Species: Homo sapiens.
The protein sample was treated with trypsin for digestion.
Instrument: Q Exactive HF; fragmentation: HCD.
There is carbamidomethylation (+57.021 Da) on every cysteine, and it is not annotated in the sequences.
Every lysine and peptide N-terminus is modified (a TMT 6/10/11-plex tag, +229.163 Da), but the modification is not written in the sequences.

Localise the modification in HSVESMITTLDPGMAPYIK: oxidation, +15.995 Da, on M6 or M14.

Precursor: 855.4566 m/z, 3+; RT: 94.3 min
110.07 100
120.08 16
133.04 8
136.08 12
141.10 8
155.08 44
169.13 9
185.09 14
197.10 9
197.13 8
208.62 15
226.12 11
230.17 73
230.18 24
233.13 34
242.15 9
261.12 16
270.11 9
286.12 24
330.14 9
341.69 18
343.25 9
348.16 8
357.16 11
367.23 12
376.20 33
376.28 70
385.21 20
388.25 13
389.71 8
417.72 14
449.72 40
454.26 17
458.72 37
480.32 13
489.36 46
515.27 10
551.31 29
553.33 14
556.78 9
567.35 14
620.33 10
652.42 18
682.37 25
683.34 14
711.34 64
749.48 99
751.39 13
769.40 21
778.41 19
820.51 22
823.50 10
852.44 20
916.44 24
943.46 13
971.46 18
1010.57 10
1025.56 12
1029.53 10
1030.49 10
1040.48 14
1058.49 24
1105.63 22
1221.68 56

Answer: M6 (HSVESM[+15.9949]ITTLDPGMAPYIK). Modification at M6 explains b6++ at 458.72, b6 at 916.44 and y8 at 1105.63; modification at M14 does not.

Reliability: high
Assignments: 110.07 imm H, 749.48 y4, 230.17 tag ion, 376.28 y1, 489.36 y2, 155.08 internal PG, 449.72 b6-H2O++, 458.72 b6++, 233.13 internal PY-CO, 376.20 b5-H2O++, 682.37 b4, 286.12 internal PGM, 916.44 b6, 1105.63 y8, 820.51 y5, 769.40 b5, 852.44 b6-CH4SO, 385.21 b5++, 341.69 b4++, 652.42 y3, 454.26 b2, 261.12 internal PY, 553.33 b3, 751.39 b5-H2O, 367.23 b1, 136.08 imm Y, 357.16 internal PGMA, 1029.53 b7, 515.27 b7++, 270.11 internal DPG, 556.78 b8-H2O++